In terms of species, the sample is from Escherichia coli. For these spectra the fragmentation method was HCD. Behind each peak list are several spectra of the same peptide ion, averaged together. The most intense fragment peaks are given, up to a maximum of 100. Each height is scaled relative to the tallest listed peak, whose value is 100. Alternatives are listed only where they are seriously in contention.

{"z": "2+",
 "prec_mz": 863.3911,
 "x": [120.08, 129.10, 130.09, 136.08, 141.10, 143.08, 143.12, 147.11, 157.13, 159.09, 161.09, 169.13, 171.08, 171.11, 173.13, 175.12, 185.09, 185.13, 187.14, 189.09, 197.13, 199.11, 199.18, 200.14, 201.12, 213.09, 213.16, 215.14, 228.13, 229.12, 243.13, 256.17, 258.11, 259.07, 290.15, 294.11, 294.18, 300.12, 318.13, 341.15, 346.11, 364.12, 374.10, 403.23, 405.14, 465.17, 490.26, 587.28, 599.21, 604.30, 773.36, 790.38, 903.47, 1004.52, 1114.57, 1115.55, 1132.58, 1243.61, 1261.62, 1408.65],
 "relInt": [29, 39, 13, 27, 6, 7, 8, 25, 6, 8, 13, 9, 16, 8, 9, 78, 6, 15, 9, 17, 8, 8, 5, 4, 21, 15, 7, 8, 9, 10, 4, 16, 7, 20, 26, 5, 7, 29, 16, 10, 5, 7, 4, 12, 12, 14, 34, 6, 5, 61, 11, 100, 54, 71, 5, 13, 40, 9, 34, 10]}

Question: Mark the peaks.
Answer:
ion	m/z
y1	175.12
y2	290.15
y3	403.23
y4	490.26
y5	604.30
y6	790.38
y7	903.47
y8	1004.52
y9	1132.58
y10	1261.62
y11	1408.65
b2	189.09
b3	318.13
b4	465.17
y5-17	587.28
y6-17	773.36
y9-18	1114.57
y9-17	1115.55
y10-18	1243.61
b2-18	171.08
b3-18	300.12
a2	161.09
int SI-28	173.13
int TL-28	187.14
int TL-18	197.13
int SI	201.12
int TL	215.14
int ID	229.12
int EQ	258.11
int SEM(+15.99)-18	346.11
int SEM(+15.99)	364.12
int M(+15.99)EQ	405.14
imm. W	159.09

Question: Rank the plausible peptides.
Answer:
- TSEM(+15.99)EQTLWNSIDR (firm)